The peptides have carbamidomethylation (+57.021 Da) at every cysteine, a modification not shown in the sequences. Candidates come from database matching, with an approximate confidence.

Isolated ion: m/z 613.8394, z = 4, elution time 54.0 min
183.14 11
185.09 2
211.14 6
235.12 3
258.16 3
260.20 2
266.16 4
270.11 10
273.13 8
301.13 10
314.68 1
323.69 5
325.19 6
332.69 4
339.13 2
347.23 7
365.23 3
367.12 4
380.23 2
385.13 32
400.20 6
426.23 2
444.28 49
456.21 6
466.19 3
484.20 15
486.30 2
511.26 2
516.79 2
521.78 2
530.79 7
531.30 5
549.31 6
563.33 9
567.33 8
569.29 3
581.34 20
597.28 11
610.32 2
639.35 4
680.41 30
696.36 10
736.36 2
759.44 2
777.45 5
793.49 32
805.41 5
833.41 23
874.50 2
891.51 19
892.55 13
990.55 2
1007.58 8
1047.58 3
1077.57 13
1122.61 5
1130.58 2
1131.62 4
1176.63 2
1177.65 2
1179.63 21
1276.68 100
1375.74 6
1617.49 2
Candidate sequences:
1. HKVTTPINWVPGDDVIVHPSIK: 0.99
Chemical formula: C113H178N30O31 | Monoisotopic mass: 2451.3274 Da | Precursor mass error: +0.4 ppm | Matched intensity: 82% | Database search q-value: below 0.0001 | Taxon: Sordaria macrospora | Neutral mass: 2451.328 Da | Order taken from the database: H1-K2, I21-K22
Matched peaks:
| m/z | ion |
|---|---|
| 185.09 | int. PS |
| 211.14 | int. PI |
| 235.12 | int. HP |
| 260.20 | y2 |
| 266.16 | b2 |
| 270.11 | int. PGD |
| 273.13 | int. NW-CO |
| 301.13 | int. NW |
| 323.69 | b6-H2O 2+ |
| 325.19 | int. PIN |
| 332.69 | b6 2+ |
| 347.23 | y3 |
| 365.23 | b3 |
| 380.23 | b7-H2O 2+ |
| 385.13 | int. PGDD |
| 400.20 | int. NWV |
| 426.23 | y12 3+ |
| 444.28 | y4 |
| 484.20 | int. PGDDV |
| 511.26 | int. PINW |
| 530.79 | b9-NH3 2+ |
| 549.31 | b5-H2O |
| 563.33 | y5-H2O |
| 567.33 | b5 |
| 581.34 | y5 |
| 597.28 | int. PGDDVI |
| 680.41 | y6 |
| 759.44 | b7-H2O |
| 777.45 | b7 |
| 793.49 | y7 |
| 891.51 | b8 |
| 892.55 | y8 |
| 990.55 | y9-NH3 |
| 1007.58 | y9 |
| 1077.57 | b9 |
| 1122.61 | y10 |
| 1179.63 | y11 |
| 1276.68 | y12 |
| 1375.74 | y13 |

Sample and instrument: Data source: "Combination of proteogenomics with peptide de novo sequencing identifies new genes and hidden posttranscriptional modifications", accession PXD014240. Taxon: Sordaria macrospora. The sample: strain: R19027 (wild type); genotype: wild type; genome: PRJNA391581; material: mycelium; time: 7 days; medium: BMM liquid medium; method: trypsin digestion, pH 8. The digest was prepared with trypsin.